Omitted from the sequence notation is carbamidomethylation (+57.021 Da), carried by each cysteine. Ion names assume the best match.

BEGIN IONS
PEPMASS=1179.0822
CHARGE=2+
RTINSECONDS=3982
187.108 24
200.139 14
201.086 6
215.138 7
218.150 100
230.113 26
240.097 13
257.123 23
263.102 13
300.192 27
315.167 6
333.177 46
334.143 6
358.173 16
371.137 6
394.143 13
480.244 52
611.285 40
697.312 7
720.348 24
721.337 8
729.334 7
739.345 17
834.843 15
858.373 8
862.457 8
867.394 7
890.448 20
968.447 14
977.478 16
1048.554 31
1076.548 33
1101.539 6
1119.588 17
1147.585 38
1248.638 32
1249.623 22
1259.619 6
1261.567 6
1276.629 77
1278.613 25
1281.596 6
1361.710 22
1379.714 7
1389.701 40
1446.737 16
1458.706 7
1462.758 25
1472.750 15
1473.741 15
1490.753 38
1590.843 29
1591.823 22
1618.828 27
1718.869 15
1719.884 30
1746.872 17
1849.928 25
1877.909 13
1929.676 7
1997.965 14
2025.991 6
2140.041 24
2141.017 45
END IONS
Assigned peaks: 218.15: y2+ +AK; 333.18: y3+ +D; 480.24: y4+ +F; 611.29: y5+ +M; 739.35: y6+ +Q; 867.39: y7+ +Q; 968.45: y8+ +T; 720.35: b6+; 890.45: b8+ +GL; 977.48: b9+ +S; 1076.55: b10+ +V; 1147.59: b11+ +A; 1276.63: b12+ +E; 1389.70: b13+ +L; 1490.75: b14+ +T; 1618.83: b15+ +Q; 1746.87: b16+ +Q; 1877.91: b17+ +M; 200.14: y2-H2O+; 315.17: y3-H2O+; 721.34: y6-H2O+; 1472.75: b14-H2O+; 1473.74: b14-NH3+; 862.46: a8+; 1048.55: a10+; 1119.59: a11+; 1248.64: a12+; 1361.71: a13+; 1462.76: a14+; 1718.87: a16+; 1849.93: a17+; 187.11: int. SV; 201.09: int. AE; 215.14: int. LT; 230.11: int. TQ; 257.12: int. QQ; 263.10: int. FD; 300.19: int. LSV; 358.17: int. TQQ; 394.14: int. MFD
Peptide: GSQQYRGLSVAELTQQMFDAK (very strong, 99%)
Mods: none; Share of listed intensity explained: 75%

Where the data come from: Species of origin: Leishmania mexicana MHOM/GT/2001/U1103. Conditions of this sample: strain: MHOM/GT/2001/U1103 Cas9 T7; material: flagellar skeletons (axonemes) of promastigotes; genotype: parental (Cas9 T7); extract: detergent- and salt-insoluble flagellar skeleton fraction. The digest was prepared with trypsin. The instrument in this experiment was Q Exactive; ions were fragmented by HCD.